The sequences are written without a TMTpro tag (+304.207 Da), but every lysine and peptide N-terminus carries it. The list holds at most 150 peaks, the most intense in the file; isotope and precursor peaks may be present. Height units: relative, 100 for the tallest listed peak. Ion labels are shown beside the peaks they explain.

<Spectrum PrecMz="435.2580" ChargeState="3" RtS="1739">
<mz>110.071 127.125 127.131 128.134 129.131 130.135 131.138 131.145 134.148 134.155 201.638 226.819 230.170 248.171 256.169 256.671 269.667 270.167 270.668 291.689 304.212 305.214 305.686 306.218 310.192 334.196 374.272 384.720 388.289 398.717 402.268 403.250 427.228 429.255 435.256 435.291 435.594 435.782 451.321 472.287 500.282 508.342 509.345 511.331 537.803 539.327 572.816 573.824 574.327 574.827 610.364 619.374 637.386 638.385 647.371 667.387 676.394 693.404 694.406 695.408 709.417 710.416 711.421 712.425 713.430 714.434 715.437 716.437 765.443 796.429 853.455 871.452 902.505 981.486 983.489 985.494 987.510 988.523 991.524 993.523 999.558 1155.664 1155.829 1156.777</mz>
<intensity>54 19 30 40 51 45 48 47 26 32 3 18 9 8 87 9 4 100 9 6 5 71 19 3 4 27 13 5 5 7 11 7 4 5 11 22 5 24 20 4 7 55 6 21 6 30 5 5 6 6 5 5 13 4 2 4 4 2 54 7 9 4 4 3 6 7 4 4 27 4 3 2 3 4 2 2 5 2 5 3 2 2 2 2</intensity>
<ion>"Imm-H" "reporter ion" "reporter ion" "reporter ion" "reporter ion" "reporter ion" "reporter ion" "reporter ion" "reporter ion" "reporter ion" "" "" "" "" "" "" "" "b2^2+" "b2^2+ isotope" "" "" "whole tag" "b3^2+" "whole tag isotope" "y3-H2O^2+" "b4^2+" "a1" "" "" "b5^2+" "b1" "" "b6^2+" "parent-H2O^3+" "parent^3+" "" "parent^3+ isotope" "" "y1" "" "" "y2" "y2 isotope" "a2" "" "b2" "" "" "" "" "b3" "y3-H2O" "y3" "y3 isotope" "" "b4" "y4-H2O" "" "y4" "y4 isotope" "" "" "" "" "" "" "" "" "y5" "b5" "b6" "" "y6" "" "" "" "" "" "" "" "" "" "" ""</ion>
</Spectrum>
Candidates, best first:
1) PHAGEGK	99%
PTMs: only the fixed ones
Formula: C45[13C]14H96N12[15N]4O16
Precursor error: -1.5 ppm
Share of listed intensity explained: 74%
Cleavages seen: 6 of 6
From protein: Histidine ammonia-lyase (hutH, Q6MJM1)
Protein positions: 245-251
Species: Bdellovibrio bacteriovorus
Residues the ladder does not order: none

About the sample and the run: Digestion protease: trypsin. Data were collected on Orbitrap Fusion Lumos.